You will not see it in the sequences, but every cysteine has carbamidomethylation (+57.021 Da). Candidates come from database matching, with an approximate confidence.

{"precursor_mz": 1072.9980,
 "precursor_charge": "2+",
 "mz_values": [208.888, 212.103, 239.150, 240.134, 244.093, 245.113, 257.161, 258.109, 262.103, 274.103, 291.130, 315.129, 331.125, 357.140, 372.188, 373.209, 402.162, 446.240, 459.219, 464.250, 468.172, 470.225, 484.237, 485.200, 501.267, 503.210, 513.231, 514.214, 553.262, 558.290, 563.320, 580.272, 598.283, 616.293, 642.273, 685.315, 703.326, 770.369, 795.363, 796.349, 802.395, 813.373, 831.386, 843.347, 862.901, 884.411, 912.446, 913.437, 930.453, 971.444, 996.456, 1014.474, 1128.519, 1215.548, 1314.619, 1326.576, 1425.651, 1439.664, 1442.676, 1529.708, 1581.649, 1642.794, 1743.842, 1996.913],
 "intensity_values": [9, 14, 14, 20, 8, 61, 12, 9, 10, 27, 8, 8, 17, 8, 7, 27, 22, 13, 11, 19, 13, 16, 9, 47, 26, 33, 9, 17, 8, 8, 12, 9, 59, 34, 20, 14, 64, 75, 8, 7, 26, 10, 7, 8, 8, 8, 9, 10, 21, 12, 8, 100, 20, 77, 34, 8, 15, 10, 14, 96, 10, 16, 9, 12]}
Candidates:
* SGEQTISQVSNPDVSDQKPE - very high
Modifications: none
Intensity explained: 75%
Cleavages seen: 15 of 19
Taxon: Homo sapiens
Annotation: 245.113 [y2], 373.209 [y3], 501.267 [y4], 802.395 [y7], 1014.474 [y9], 1128.519 [y10], 1215.548 [y11], 1314.619 [y12], 1642.794 [y15], 1743.842 [y16], 274.103 [b3], 402.162 [b4], 503.210 [b5], 616.293 [b6], 703.326 [b7], 831.386 [b8], 930.453 [b9], 1442.676 [b14], 1529.708 [b15], 484.237 [y4-NH3], 996.456 [y9-H2O], 485.200 [b5-H2O], 598.283 [b6-H2O], 685.315 [b7-H2O], 813.373 [b8-H2O], 912.446 [b9-H2O], 1326.576 [b13-NH3], 1425.651 [b14-NH3], 212.103 [int(NP)], 244.093 [int(DQ)], 257.161 [int(QK)], 258.109 [int(EQ)], 315.129 [int(GEQ)], 331.125 [int(SDQ)], 372.188 [int(DQK)], 459.219 [int(SDQK)], 514.214 [int(PDVSD)], 642.273 [int(PDVSDQ)]

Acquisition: Source species: Homo sapiens. The proteins had been digested by Glu-C. Recorded on Q Exactive. Fragments with a clear isotope pattern were recalculated as singly charged ions.